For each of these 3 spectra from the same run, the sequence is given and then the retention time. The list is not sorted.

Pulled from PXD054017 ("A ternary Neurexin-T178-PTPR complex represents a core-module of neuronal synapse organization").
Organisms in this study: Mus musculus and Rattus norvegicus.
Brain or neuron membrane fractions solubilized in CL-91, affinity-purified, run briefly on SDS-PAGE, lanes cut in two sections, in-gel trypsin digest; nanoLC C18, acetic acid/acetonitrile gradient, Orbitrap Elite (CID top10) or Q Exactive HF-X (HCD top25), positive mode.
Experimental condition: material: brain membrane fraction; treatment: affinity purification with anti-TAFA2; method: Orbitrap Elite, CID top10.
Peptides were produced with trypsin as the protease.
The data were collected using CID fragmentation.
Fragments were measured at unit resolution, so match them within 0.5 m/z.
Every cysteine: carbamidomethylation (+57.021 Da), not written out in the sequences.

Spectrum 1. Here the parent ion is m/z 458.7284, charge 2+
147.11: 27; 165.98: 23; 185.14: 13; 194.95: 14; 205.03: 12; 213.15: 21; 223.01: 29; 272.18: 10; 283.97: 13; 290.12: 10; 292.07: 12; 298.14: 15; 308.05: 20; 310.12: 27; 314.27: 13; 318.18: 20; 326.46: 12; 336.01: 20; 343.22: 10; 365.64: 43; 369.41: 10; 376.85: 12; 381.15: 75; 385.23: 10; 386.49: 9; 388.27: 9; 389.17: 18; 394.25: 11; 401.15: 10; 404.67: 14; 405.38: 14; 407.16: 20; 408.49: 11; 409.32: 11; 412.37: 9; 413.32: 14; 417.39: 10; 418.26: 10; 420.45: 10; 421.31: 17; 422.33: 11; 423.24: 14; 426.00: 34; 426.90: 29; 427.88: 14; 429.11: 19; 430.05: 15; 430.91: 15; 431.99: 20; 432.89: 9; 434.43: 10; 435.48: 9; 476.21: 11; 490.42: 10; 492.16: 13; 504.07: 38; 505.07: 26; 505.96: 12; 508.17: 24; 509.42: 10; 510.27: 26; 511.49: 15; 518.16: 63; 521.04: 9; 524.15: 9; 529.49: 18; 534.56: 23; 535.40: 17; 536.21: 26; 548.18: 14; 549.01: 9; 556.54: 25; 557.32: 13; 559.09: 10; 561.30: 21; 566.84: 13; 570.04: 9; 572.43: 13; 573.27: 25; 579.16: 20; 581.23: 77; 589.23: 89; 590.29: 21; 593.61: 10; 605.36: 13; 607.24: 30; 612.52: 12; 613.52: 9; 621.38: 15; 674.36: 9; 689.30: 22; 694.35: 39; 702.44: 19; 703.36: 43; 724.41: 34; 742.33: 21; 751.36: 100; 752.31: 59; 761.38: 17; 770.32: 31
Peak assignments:
y1: 147.11
y2: 310.12
y3: 381.15
y4: 510.27
y5: 581.23
y6: 694.35
y7: 751.36
b1: 165.98
b2: 223.01
b4: 407.16
b5: 536.21
b6: 607.24
b7: 770.32
b2-H2O: 205.03
b4-H2O: 389.17
b5-H2O: 518.16
b6-H2O: 589.23
a3: 308.05
b6-H2O 13C: 590.29
y7 13C: 752.31
Ranked matches:
- [+27.9949]-HGLAEAYK	probable
Eluted at 29.8 min

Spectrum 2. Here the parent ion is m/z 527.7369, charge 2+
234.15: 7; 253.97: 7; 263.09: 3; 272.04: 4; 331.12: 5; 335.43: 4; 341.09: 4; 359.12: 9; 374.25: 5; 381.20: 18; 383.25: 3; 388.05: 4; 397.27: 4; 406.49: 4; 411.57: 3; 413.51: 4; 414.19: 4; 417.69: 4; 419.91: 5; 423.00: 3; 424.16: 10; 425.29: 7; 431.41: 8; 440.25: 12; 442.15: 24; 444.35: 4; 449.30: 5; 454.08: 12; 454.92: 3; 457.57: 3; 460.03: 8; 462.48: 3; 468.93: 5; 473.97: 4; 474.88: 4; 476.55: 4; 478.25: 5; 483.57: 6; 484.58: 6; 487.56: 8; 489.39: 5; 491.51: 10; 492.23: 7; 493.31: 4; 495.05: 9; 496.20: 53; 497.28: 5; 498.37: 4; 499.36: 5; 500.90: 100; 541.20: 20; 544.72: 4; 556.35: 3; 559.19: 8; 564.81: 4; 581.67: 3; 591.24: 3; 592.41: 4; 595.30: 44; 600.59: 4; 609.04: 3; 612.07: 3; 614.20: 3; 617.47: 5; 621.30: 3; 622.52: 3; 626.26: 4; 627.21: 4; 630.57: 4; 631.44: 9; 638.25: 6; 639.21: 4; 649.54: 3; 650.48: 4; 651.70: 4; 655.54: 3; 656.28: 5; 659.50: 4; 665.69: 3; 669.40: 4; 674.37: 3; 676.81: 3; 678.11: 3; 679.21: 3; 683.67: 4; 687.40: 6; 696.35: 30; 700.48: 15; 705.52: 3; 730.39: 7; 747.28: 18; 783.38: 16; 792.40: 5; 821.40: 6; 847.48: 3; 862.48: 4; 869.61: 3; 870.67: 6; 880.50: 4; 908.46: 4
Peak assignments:
y2: 234.15
y3: 381.20
y4: 496.20
y5: 595.30
y6: 696.35
y7: 783.38
b2: 272.04
b3: 359.12
b5: 559.19
b7: 821.40
y4-H2O: 478.25
y8-H2O++: 440.25
b3-H2O: 341.09
b4-H2O: 442.15
b5-H2O: 541.20
b6-H2O: 656.28
a3: 331.12
y4 13C: 497.28
Ranked matches:
- [+27.9949]-ENSTVDFSK	probable
Eluted at 34.9 min

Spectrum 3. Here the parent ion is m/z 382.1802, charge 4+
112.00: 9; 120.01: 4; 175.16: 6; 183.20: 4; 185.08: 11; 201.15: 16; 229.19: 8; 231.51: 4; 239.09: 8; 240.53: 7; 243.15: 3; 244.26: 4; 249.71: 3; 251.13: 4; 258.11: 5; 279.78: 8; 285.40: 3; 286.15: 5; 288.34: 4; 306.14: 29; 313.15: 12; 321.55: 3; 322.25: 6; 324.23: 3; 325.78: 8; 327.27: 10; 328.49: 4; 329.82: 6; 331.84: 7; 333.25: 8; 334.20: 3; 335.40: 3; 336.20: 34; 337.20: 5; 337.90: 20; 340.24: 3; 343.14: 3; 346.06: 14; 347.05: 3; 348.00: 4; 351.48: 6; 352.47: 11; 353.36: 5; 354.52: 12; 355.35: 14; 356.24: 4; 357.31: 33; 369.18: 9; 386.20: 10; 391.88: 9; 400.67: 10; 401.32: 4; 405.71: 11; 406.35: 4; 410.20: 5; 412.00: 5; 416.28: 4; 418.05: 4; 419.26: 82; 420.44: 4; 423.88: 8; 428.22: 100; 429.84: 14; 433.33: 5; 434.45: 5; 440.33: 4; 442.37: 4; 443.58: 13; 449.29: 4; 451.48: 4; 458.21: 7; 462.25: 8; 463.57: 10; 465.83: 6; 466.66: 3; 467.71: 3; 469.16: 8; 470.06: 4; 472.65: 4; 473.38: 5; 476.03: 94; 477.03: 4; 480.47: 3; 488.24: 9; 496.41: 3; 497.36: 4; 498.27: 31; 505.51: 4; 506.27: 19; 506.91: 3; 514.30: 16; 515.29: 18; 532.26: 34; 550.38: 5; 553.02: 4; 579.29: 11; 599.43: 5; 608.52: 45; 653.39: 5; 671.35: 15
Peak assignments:
y1: 175.16
y3: 369.18
y4: 498.27
y7++: 428.22
y11+++: 476.03
b2: 239.09
b3: 386.20
b4: 515.29
b5: 671.35
b5++: 336.20
b6++: 400.67
b9++: 579.29
b6-H2O++: 391.88
b7+++ or y5++: 306.14
Ranked matches:
- THFEK[+27.9949]EDLEGHR	probable
Eluted at 33.6 min